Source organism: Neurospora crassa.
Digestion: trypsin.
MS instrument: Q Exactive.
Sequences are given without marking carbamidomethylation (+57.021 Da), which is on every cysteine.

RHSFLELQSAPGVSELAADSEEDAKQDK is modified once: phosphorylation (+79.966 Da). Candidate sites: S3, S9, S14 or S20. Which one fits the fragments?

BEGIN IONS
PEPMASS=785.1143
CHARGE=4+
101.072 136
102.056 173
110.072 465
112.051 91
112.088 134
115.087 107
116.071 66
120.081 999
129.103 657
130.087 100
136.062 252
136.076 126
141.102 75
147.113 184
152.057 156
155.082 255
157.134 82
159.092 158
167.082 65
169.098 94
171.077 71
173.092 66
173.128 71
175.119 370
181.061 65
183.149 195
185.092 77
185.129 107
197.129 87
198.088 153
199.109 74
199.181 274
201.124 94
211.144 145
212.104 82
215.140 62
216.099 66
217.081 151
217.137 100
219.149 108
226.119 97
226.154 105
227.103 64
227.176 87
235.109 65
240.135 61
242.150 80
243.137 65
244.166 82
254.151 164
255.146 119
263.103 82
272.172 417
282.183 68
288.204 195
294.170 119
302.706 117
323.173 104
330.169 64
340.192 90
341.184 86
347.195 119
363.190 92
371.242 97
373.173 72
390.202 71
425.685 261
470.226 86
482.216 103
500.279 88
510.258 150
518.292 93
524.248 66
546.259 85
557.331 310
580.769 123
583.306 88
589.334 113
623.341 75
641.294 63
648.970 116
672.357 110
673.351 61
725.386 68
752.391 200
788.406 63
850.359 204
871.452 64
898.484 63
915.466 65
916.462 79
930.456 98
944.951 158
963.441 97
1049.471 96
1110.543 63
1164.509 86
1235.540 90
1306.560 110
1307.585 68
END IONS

Agreement with b_6 2+ at 425.685, b_6 at 850.359 and b_7 at 963.441 is found for S3 but not for S9. Ion(s) b_6 2+ at 425.685, b_6 at 850.359 and y_18 2+ at 944.951: match for S3, no match for S14. The observation of b_6 2+ at 425.685, b_6 at 850.359 and y_18 2+ at 944.951 is consistent with S3 and inconsistent with S20. Position of the modification: S3. Written out: RHS[+79.9663]FLELQSAPGVSELAADSEEDAKQDK.

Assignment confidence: confident
Labelled peaks: 101.072 = imm. Q, 102.056 = imm. E, 110.072 = imm. H, 112.088 = imm. R-NH3, 120.081 = imm. F, 129.103 = y_1-H2O, 130.087 = y_1-NH3, 147.113 = y_1, 226.119 = internal-APG, 254.151 = internal-PGV, 294.170 = b_2, 330.169 = internal-SEL, 341.184 = internal-PGVS, 363.190 = b_3-H3PO4, 373.173 = y_3-NH3, 390.202 = y_3, 425.685 = b_6 2+, 470.226 = internal-PGVSE, 500.279 = y_4-H2O, 510.258 = b_4-H3PO4, 518.292 = y_4, 546.259 = b_8 2+, 580.769 = b_9-H2O 2+, 583.306 = internal-PGVSEL, 589.334 = y_5, 623.341 = b_5-H3PO4, 752.391 = b_6-H3PO4, 850.359 = b_6, 944.951 = y_18 2+, 963.441 = b_7, 1049.471 = y_9, 1164.509 = y_10, 1235.540 = y_11, 1306.560 = y_12